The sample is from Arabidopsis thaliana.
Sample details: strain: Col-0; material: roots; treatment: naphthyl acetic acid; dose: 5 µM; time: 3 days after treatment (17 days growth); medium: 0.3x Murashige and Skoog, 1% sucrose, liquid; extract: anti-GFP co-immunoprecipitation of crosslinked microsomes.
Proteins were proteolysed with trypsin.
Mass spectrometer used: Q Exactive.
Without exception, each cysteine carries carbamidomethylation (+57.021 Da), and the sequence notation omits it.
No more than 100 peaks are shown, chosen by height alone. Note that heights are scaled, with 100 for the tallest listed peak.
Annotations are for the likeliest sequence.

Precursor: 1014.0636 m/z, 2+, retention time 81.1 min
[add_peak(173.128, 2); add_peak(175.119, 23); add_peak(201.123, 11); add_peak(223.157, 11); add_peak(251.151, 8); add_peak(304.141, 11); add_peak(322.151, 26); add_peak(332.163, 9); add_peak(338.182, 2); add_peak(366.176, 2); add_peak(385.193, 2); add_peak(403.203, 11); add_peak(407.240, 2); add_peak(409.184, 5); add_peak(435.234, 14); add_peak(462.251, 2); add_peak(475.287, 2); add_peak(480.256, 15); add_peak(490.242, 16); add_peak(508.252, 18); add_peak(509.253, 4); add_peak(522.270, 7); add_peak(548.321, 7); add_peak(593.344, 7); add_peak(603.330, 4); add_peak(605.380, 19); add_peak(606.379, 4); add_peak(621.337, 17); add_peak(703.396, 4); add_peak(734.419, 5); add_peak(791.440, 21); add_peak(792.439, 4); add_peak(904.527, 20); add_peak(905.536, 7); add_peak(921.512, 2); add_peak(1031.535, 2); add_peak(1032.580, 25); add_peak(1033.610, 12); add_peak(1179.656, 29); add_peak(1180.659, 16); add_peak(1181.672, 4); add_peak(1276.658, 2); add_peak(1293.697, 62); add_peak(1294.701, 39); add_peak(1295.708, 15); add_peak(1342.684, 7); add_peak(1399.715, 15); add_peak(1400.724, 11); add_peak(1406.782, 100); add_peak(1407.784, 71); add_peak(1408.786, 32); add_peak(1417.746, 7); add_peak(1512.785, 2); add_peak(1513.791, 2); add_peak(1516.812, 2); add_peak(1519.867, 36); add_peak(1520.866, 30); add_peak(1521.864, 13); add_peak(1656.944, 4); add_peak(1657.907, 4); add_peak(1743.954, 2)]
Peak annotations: y1 at 175.119, y5 at 605.380, y7 at 791.440, y8 at 904.527, y9 at 1032.580, y10 at 1179.656, y12 at 1406.782, y13 at 1519.867, y15 at 1743.954, b5 at 508.252, b6 at 621.337, b7 at 734.419, b12 at 1293.697, b5-H2O at 490.242, b6-H2O at 603.330, a5 at 480.256, a6 at 593.344, internal HI-CO at 223.157, internal HI at 251.151, internal PSH-H2O at 304.141, internal PSH at 322.151, internal SHI at 338.182, internal SPSH at 409.184, internal PSHI at 435.234, internal PSHIL at 548.321, b5 M+1 at 509.253, y5 M+1 at 606.379, y7 M+1 at 792.439, y8 M+1 at 905.536, y10 M+1 at 1180.659, y10 M+2 at 1181.672, b12 M+1 at 1294.701, b12 M+2 at 1295.708, y12 M+1 at 1407.784, y12 M+2 at 1408.786, y13 M+1 at 1520.866, y13 M+2 at 1521.864
Best match: VSPSHILNFQLGEAFIVR, 0.90
Modifications: none | Formula: C94H147N25O25 | Monoisotopic mass: 2026.1000 Da | Error: +6.2 ppm | Bonds covered: 11 of 17 | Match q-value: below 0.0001 | Observed mass: 2026.113 Da